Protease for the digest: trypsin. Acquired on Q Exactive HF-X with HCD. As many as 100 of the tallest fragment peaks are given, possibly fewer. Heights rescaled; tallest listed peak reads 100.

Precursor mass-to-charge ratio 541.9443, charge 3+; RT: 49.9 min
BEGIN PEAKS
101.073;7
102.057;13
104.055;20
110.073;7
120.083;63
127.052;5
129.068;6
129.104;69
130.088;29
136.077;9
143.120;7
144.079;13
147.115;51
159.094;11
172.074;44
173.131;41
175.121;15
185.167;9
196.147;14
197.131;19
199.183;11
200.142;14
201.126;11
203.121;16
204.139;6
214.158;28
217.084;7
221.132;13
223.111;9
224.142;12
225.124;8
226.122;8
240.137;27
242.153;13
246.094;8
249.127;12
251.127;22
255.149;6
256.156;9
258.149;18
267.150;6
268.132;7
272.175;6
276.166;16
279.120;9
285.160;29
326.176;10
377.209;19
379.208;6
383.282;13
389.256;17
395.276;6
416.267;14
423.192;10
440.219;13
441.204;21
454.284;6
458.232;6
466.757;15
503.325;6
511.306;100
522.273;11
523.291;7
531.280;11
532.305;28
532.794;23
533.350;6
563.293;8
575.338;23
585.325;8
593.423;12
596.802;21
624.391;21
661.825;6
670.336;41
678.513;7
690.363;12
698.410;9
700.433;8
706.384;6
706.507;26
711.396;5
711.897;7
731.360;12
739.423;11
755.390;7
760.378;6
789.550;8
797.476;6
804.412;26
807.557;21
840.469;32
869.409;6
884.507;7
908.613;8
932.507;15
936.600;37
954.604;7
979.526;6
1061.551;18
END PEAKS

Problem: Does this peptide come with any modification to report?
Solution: None.

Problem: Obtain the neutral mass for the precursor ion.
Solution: That works out to 1622.811 Da: (m/z − 1.00728) × 3.

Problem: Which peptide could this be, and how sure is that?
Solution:
* NGIFMEKNDWLTR: 99%

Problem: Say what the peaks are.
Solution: 102.057 -> imm E | 104.055 -> imm M | 120.083 -> imm F | 144.079 -> a2+ | 159.094 -> imm W | 172.074 -> b2+ | 175.121 -> y1+ | 267.150 -> b3-H2O+ | 268.132 -> b3-NH3+ | 285.160 -> b3+ | 389.256 -> y3+ | 466.757 -> y7++ | 522.273 -> y8-H2O++ | 531.280 -> y8++ | 575.338 -> y4+ | 596.802 -> y9++ | 661.825 -> y10-NH3++ | 670.336 -> y10++ | 690.363 -> y5+ | 755.390 -> y12++ | 804.412 -> y6+ | 932.507 -> y7+ | 1061.551 -> y8+
Further peaks fit a co-eluting peptide: MNNMSYSVLMHGLK, 3+, precursor 542.27. Ions: 147.115 -> y1+ | 246.094 -> b2+ | 454.284 -> y4+ | 585.325 -> y5+ | 698.410 -> y6+ | 797.476 -> y7+